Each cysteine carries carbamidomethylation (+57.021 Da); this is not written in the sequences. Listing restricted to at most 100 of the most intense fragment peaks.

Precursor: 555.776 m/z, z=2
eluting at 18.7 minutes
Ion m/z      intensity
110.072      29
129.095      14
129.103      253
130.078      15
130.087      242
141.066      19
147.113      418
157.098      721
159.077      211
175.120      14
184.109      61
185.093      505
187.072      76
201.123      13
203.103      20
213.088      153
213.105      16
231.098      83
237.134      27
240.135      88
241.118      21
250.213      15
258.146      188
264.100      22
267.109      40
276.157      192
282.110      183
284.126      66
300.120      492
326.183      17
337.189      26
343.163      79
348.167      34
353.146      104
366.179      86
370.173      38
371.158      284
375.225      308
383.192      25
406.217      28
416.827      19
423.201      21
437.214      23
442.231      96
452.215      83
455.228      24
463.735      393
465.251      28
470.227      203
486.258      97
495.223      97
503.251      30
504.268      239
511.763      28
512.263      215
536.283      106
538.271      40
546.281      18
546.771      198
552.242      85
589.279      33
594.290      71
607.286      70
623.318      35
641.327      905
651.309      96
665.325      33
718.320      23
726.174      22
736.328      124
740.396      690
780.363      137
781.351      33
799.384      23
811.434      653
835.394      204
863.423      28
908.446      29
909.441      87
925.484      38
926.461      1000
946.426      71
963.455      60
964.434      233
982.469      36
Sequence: SPN(deam)AVHEVEK 99%
Formula: C47H75N13O18; Theoretical neutral mass: 1109.5353 Da; Intensity explained: 89%; Bonds covered: 9 of 9; Source protein: ATP-dependent (S)-NAD(P)H-hydrate dehydratase (NAXD, Q8IW45); Protein positions: 131-140; Species: Homo sapiens; Order not fixed by the main ion series: none
Peak labels: y8 at 926.46; y5 at 641.33; a2 at 157.10; y6 at 740.40; y7 at 811.43; b2 at 185.09; b3 at 300.12; y1 at 147.11; y8(2+) at 463.74; y3 at 375.23; b4 at 371.16; y1-H2O at 129.10; y1-NH3 at 130.09; y4 at 504.27; b9 at 964.43; y9(2+) at 512.26; internal N(deam)A-CO at 159.08; b8 at 835.39; b5 at 470.23; prec-H2O(2+) at 546.77; y2 at 276.16; y2-H2O at 258.15; b3-H2O at 282.11; internal PN(deam) at 213.09; b7 at 736.33; b4-H2O at 353.15; y4-H2O at 486.26; internal HEVE at 495.22; a5 at 442.23; y8-NH3 at 909.44; internal VHE at 366.18; b5-H2O at 452.22; a4 at 343.16; internal N(deam)A at 187.07; b9-H2O at 946.43; b6 at 607.29; internal PN(deam)A at 284.13; internal HE at 267.11; y5-H2O at 623.32; internal VHE-H2O at 348.17; b6-H2O at 589.28; y9-H2O(2+) at 503.25; Imm-H at 110.07; y8-H2O at 908.45; internal VHEV at 465.25; y7(2+) at 406.22; internal VH at 237.13; internal PN(deam)AV at 383.19; internal AVHE at 437.21; b7-H2O at 718.32; internal N(deam)AVH at 423.20

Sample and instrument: Material from Homo sapiens was analysed. Fragment ions were generated by HCD.